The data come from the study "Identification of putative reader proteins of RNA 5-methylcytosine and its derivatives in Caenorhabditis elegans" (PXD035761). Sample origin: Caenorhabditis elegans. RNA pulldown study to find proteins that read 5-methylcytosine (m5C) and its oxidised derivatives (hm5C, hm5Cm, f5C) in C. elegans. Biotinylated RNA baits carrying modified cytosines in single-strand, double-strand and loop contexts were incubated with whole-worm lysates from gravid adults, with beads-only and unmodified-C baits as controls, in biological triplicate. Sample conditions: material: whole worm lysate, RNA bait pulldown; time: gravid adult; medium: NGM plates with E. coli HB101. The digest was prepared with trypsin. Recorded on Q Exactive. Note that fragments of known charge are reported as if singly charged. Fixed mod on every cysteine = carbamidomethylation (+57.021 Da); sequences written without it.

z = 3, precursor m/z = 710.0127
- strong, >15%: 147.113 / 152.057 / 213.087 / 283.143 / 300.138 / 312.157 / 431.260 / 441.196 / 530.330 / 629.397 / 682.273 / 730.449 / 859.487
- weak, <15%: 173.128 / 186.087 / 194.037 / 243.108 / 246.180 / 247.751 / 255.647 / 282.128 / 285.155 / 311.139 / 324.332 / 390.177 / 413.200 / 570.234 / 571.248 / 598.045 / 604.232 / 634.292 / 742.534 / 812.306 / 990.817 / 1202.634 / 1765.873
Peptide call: FYENQFPDVEETVVANVK
P(correct): 99%
Monoisotopic mass: 2127.0161 Da
Precursor mass error: +0.1 ppm
Explained intensity: 59%
Bonds covered: 10 of 17
Protein match: Eukaryotic translation initiation factor 2 subunit 1 (eif-2alpha, Q9BKU3)
Location: 5-22
Species: Caenorhabditis elegans
Measured neutral mass: 2127.016 Da
Fragment matches: {"530.330": "y5", "431.260": "y4", "213.087": "internal-PD", "629.397": "y6", "859.487": "y8", "283.143": "a2", "682.273": "b5", "441.196": "internal-PDVE", "312.157": "internal-PDV", "147.113": "y1", "730.449": "y7", "285.155": "internal-VAN", "186.087": "internal-AN", "246.180": "y2", "311.139": "b2", "1202.634": "y11", "243.108": "internal-NQ", "390.177": "internal-NQF"}